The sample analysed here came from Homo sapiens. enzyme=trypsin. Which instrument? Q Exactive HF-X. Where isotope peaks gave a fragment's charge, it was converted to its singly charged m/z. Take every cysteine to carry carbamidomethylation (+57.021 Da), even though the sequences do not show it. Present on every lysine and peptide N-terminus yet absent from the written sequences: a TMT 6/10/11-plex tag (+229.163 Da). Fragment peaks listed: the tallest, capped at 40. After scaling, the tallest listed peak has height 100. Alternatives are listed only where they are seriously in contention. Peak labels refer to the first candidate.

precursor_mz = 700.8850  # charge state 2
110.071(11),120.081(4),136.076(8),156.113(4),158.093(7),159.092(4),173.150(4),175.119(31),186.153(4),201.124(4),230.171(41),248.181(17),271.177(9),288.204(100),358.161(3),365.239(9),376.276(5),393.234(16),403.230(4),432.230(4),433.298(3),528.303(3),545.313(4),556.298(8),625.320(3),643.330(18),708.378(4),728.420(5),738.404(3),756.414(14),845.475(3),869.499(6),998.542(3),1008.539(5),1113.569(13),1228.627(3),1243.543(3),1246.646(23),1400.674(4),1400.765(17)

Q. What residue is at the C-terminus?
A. Arginine, i.e. R.

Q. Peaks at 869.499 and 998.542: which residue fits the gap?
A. The peaks are 129.043 apart, matching glutamate (E) with residue mass 129.043.

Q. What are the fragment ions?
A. y1+ +R (175.119), y2+ +L (288.204), y3+ +D (403.230), y7+ (845.475), y8+ +Y (1008.539), b1+ +Y (393.234), b2+ +Y (556.298), b3+ +S (643.330), b4+ +I (756.414), b5+ +I (869.499), b6+ +E (998.542), b7+ +D (1113.569), y1-NH3+ (158.093), y2-NH3+ (271.177), b3-H2O+ (625.320), b4-H2O+ (738.404), a1+ (365.239), a2+ (528.303), a4+ (728.420), precursor+ (1400.765), SI internal (201.124), IED internal (358.161), Imm-Y (136.076), intact tag (230.171)

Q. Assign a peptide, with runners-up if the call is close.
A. YYSIIEDLR - 99%

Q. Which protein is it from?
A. Keratin, type I cytoskeletal 24 (KRT24, Q2M2I5), residues 195 to 203.

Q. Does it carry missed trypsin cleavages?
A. Count: 0.

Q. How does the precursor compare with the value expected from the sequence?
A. The m/z calculates to 700.8848, so the error is +0.3 ppm.

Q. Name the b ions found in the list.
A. b1, b2, b3, b4, b5, b6 and b7.